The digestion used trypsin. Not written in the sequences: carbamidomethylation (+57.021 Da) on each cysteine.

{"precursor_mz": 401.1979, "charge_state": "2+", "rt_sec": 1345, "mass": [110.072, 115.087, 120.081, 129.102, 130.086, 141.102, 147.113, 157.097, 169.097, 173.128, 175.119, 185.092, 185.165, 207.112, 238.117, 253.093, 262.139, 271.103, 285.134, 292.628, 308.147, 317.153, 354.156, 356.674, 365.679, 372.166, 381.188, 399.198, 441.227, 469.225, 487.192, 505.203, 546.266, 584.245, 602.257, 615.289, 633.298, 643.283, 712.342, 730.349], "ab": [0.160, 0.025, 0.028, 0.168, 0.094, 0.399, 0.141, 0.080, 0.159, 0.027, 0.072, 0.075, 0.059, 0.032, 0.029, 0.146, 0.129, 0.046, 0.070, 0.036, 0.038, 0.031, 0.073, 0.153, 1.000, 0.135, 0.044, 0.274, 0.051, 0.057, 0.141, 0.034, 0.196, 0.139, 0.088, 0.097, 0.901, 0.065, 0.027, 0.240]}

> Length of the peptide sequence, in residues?
It has 7 residues.

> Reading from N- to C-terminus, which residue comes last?
Lysine (K)

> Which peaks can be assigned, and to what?
147.113 is y1 +K, 262.139 is y2 +D, 399.198 is y3 +H, 546.266 is y4 +F, 633.298 is y5 +S, 317.153 is y5++, 730.349 is y6 +P, 365.679 is y6++, 169.097 is b2 +AP, 129.102 is y1-H2O, 130.086 is y1-NH3, 381.188 is y3-H2O, 615.289 is y5-H2O, 308.147 is y5-H2O++, 712.342 is y6-H2O, 356.674 is y6-H2O++, 238.117 is b3-H2O, 141.102 is a2, 157.097 is internal-PS-CO, 185.092 is internal-PS, 253.093 is internal-HD, 285.134 is internal-FH, 354.156 is internal-SFH-H2O, 372.166 is internal-SFH, 487.192 is internal-SFHD, 584.245 is internal-PSFHD, 110.072 is imm(H), 120.081 is imm(F)

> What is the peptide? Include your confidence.
APSFHDK (prob. 0.99)

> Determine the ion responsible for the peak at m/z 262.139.
The peak at m/z 262.139 is y2: the last 2 residues (DK), charge 1+.

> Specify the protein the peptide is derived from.
Cytochrome c oxidase subunit 7B, mitochondrial (Cox7b, P56393), residues 30 to 36.